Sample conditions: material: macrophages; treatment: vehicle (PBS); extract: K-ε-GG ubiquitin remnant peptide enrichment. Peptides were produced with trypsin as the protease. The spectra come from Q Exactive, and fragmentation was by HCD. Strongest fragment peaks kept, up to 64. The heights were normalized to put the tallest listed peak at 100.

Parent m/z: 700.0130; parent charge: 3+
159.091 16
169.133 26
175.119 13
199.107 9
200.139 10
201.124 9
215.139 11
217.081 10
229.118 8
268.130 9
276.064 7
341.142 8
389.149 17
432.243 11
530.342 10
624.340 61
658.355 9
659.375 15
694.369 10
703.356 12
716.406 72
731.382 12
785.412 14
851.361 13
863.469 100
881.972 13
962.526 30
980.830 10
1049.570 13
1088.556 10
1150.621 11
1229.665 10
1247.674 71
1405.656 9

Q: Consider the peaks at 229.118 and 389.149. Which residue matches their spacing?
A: gap=160.031; residue=cysteine (C) with carbamidomethylation; residue mass=160.031

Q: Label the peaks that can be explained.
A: 175.119 is y1, 530.342 is y3, 716.406 is y5, 863.469 is y6, 432.243 is y6++, 1049.570 is y8, 1150.621 is y9, 1247.674 is y10, 624.340 is y10++, 229.118 is b2, 389.149 is b3, 851.361 is b7, 1229.665 is y10-H2O, 201.124 is a2, 199.107 is internal PT, 217.081 is internal SE, 276.064 is internal DC(+57.02)

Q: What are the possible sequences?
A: IDC(+57.02)FSEVPTSVFGEK(+114.04)LR
How sure: almost certain

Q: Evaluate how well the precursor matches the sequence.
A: Taking 700.0140 as the calculated m/z, the error equals -1.4 ppm.

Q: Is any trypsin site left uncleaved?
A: Missed cleavages: none.